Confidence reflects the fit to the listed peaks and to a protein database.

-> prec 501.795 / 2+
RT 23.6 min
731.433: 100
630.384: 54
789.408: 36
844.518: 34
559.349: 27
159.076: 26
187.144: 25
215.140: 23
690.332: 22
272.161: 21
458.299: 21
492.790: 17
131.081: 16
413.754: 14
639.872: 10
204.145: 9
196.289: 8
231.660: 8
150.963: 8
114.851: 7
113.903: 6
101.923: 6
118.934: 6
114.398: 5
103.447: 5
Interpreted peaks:
| m/z | ion |
|---|---|
| 131.081 | a2 |
| 159.076 | b2 |
| 187.144 | internal LT-CO |
| 215.140 | internal LT |
| 272.161 | b3 |
| 413.754 | y8-H2O²⁺ |
| 458.299 | y4 |
| 492.790 | parent-H2O²⁺ |
| 559.349 | y5 |
| 630.384 | y6 |
| 731.433 | y7 |
| 844.518 | y8 |
Best match: SALTATPTLK
Confidence: 0.99
Formula: C44H79N11O15 | Theoretical neutral mass: 1001.5757 Da | Explained intensity: 73% | Taxon: Ferrimicrobium acidiphilum | Order taken from the database: S1-A2, P7-K10

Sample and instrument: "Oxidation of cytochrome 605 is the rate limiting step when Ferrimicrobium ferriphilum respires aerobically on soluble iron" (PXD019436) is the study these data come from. The sample was obtained from Ferrimicrobium acidiphilum DSM 19497. Recorded for this sample: strain: DSM 19497; material: cells. Digestion of the proteins employed trypsin. Mass spectrometer: Orbitrap Fusion. Fragmentation method: HCD.